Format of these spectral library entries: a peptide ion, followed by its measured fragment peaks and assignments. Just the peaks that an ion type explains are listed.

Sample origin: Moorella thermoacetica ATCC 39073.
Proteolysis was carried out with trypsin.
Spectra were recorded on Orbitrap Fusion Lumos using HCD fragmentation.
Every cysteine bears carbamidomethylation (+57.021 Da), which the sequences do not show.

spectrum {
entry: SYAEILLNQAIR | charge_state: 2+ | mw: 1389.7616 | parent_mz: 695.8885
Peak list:
827.5098 | 100 "y7" / 223.1078 | 72 "a2" / 714.4262 | 69 "y6" / 940.5942 | 54 "y8" /
1140.6740 | 47 "y10" / 601.3423 | 45 "y5" / 251.1028 | 42 "b2" / 1069.6377 | 36 "y9" /
322.1403 | 27 "b3" / 451.1818 | 25 "b4" / 175.1192 | 24 "y1" / 201.0871 | 20 "int(AE)" /
136.0760 | 13 "imm Y" / 199.1806 | 12 "int(IL-CO)" / 288.2030 | 8 "y2" / 487.3014 | 8 "y4" /
227.1750 | 8 "int(IL)" / 243.1347 | 8 "int(EI)" / 433.1724 | 8 "b4-H2O" / 564.2641 | 7 "b5" /
359.2388 | 7 "y3" / 215.1388 | 6 "int(EI-CO)" / 200.1395 | 6 "int(LN-CO)" / 423.1896 | 5 "a4" /
584.3171 | 5 "y5-NH3" / 677.3485 | 5 "b6" / 304.1294 | 5 "b3-H2O" / 810.4837 | 5 "y7-NH3" /
364.1505 | 5 "int(YAE)" / 228.1342 | 4 "int(LN)" / 536.2725 | 4 "a5" / 235.1084 | 4 "int(YA)"
}
Match probability: 0.99

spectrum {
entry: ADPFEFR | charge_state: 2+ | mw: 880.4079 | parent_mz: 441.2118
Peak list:
598.2993 | 100 "y4" / 348.1796 | 77 "y5++" / 695.3524 | 76 "y5" / 451.2305 | 50 "y3" /
322.1877 | 38 "y2" / 217.1341 | 26 "int(PF-CO)" / 175.1192 | 25 "y1" / 159.0771 | 16 "a2" /
120.0811 | 13 "imm F" / 187.0716 | 12 "b2" / 245.1286 | 9 "int(PF)" / 158.0925 | 7 "y1-NH3" /
374.1720 | 5 "int(PFE)" / 678.3295 | 4 "y5-NH3" / 433.2185 | 4 "y3-H2O" / 305.1613 | 4 "y2-NH3"
}
Match probability: 0.99